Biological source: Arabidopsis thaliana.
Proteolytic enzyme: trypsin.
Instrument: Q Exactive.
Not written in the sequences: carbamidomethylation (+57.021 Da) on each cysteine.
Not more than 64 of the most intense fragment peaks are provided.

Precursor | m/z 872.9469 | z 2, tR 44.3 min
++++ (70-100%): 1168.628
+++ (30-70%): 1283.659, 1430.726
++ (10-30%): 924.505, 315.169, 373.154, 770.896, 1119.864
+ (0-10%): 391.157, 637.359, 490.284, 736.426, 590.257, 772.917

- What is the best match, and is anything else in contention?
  {"SVQFDPFTSVFETLK": "99%"}

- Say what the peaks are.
    315.169 b3
  490.284 y4
  637.359 y5
  736.426 y6
  770.896 y13-H2O++
  924.505 y8
  1168.628 y10
  1283.659 y11
  1430.726 y12

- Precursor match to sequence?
  The computed m/z is 872.9433; the error is therefore +4.2 ppm.

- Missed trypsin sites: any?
  No site was missed.